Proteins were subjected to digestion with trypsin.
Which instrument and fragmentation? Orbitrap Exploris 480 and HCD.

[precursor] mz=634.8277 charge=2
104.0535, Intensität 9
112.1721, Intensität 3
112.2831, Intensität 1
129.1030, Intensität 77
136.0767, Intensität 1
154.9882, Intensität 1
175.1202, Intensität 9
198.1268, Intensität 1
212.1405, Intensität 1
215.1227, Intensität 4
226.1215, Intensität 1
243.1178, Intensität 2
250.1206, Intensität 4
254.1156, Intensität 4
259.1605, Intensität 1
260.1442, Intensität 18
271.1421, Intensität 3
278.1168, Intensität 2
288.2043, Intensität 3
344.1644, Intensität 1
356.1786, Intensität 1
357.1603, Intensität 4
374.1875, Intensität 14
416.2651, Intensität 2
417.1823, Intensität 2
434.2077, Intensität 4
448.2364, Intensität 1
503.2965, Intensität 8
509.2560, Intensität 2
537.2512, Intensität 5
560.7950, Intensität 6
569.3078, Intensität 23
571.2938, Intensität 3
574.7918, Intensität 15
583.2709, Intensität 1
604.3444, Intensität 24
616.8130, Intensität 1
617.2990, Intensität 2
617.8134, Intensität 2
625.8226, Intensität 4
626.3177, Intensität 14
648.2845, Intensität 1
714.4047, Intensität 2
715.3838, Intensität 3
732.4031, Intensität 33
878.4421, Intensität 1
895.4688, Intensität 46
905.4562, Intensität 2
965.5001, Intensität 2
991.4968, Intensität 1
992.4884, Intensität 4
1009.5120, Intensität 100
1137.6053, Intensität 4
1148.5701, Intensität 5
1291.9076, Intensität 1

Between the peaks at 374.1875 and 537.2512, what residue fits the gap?
Measured gap 163.0637 versus residue mass 163.0633: a match to tyrosine (Y).

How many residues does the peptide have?
10 residues in total.

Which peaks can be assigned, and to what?
y8 (1009.5120), y7 (895.4688), y6 (732.4031), y5 (604.3444), y9²⁺ (569.3078), b2 (260.1442), b3 (374.1875), precursor-NH3²⁺ (626.3177), M immonium (104.0535), y1 (175.1202), y4 (503.2965), y9-NH3²⁺ (560.7950), b4 (537.2512), y8-NH3 (992.4884), precursor-H2O²⁺ (625.8226), y9 (1137.6053), b3-NH3 (357.1603), internal-NY-CO (250.1206), y6-NH3 (715.3838), y2 (288.2043), internal-NY (278.1168), a4 (509.2560), b2-NH3 (243.1178), y3 (416.2651), y8-H2O (991.4968), b5-NH3 (648.2845), b3-H2O (356.1786), Y immonium (136.0767), y7-NH3 (878.4421), y7²⁺ (448.2364)

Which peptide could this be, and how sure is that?
1. MKNYQTSQIR (confident, 99%)